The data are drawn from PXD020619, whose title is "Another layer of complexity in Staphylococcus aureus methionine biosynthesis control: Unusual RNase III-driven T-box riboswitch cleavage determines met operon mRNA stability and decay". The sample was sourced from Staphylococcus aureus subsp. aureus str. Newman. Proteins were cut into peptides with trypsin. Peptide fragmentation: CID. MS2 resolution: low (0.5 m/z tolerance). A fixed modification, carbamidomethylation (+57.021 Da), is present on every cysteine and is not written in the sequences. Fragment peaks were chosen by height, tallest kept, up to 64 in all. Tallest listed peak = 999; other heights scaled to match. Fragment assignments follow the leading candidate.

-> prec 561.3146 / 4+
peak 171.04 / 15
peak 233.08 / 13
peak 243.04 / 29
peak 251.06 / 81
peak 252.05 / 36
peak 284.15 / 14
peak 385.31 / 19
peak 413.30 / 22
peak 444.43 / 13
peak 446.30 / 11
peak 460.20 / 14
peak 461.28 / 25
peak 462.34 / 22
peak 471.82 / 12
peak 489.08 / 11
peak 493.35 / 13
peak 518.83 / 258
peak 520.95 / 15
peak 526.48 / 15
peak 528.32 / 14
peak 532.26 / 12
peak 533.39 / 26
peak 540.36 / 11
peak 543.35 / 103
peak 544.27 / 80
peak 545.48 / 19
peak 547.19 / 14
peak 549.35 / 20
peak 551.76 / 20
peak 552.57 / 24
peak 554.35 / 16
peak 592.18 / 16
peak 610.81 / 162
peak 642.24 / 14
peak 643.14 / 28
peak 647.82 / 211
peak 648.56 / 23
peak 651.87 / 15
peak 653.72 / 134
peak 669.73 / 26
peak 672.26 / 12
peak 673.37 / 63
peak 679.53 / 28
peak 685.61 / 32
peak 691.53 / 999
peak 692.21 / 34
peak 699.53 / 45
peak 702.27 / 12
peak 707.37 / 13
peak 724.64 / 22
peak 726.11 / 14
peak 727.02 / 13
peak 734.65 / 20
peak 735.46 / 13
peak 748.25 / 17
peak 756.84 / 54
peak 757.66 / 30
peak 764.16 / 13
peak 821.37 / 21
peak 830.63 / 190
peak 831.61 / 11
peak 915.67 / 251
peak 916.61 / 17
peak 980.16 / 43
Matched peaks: 413.30 b4, 610.81 y16^3, 643.14 y11^2, 647.82 y17-18^3, 691.53 y18^3, 699.53 y12^2, 724.64 y19^3, 756.84 y13^2, 830.63 y14^2, 915.67 y16^2, 980.16 y17^2
Proposed peptide: AVIEGIFDIDESK[+8.0142]DAIHILK[+8.0142] (0.99)
Modified residues: a heavy SILAC label on K13 and a heavy SILAC label on K20; Molecular formula: C89[13C]12H164N20[15N]4O32; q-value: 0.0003; From protein: DNA repair protein RecN (recN, A0A0H3KCW4); Protein positions: 62-81; Organism: Staphylococcus aureus